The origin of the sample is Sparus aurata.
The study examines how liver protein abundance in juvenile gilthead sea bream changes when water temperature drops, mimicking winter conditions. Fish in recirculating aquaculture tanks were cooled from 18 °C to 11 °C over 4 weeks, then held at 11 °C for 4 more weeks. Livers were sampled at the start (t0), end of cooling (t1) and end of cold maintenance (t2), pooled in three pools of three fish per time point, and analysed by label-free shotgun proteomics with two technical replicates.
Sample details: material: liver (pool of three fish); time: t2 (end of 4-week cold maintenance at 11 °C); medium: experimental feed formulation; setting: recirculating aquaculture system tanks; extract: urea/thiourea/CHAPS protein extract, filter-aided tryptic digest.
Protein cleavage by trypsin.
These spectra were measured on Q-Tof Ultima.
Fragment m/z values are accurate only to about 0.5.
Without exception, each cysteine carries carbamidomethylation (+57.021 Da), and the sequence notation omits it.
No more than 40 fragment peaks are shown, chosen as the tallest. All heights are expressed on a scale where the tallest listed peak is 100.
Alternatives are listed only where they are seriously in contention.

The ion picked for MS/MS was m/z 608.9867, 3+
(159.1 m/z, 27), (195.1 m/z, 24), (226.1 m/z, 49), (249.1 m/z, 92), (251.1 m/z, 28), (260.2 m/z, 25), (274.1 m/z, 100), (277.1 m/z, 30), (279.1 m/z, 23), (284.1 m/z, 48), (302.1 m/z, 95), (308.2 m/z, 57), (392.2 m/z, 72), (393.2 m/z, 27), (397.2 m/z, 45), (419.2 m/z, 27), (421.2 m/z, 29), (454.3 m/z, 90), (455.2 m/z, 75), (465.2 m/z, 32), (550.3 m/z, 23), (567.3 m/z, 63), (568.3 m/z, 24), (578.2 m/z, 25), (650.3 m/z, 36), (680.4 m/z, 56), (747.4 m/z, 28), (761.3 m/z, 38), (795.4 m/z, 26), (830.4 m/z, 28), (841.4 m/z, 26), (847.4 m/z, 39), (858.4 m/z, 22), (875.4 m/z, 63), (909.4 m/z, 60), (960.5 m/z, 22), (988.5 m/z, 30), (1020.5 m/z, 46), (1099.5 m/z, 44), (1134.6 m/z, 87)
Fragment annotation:
  260.2 y2
  397.2 y3
  454.3 y4
  567.3 y5
  680.4 y6
  795.4 y7
  909.4 y8
  1134.6 y10
  277.1 b2
  392.2 b3
  578.2 b4
  249.1 a2
  550.3 a4 or y5-NH3
  159.1 Imm-W
  393.2 b3 M+1
  568.3 y5 M+1
ID: LYDWIPQNDLLGHLK - 99%
Modifications: none; Monoisotopic mass: 1823.9570 Da; Mass error: -10.3 ppm; Bond coverage: 11 of 14; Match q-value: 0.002; Protein's organism: Sparus aurata; Neutral mass: 1823.938 Da; Residues the ladder does not order: L1-Y2, P6-Q7, L14-K15